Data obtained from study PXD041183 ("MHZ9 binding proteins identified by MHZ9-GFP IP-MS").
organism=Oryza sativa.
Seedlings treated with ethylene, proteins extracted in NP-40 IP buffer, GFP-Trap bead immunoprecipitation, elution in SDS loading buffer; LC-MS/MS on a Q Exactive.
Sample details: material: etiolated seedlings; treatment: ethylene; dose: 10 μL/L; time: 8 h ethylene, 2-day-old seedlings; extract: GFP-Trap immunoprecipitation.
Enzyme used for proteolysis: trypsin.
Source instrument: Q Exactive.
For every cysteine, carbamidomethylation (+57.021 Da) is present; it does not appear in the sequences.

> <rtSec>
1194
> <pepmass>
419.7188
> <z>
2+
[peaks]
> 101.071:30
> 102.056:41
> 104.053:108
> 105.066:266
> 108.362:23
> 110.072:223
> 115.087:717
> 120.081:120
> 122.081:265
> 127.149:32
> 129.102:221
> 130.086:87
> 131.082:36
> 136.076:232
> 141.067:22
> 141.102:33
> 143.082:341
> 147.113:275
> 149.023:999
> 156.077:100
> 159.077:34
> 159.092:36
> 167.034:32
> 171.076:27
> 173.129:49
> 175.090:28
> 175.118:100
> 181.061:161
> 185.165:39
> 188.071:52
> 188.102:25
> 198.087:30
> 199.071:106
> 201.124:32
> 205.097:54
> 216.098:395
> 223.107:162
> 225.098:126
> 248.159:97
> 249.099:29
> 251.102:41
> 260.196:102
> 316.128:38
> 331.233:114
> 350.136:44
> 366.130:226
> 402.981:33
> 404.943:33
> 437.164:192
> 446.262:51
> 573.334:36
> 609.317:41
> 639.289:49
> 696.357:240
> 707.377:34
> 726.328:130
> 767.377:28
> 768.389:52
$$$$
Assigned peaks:
m/z 115.087: a2
m/z 129.102: y1-H2O
m/z 130.086: y1-NH3
m/z 136.076: imm Y
m/z 143.082: b2
m/z 147.113: y1
m/z 260.196: y2
m/z 331.233: y3
m/z 350.136: internal YDA
m/z 366.130: internal SYD
m/z 437.164: internal ASYD
m/z 446.262: y4
m/z 609.317: y5
m/z 696.357: y6
Candidate: AASYDAIK, firm
Modified residues: none | Molecular formula: C37H59N9O13 | Calculated mass: 837.4232 Da | Matched intensity: 40% | Bonds covered: 6 of 7 | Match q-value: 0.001 | Species: Oryza sativa | Measured neutral mass: 837.423 Da | Stretches of unproven order: none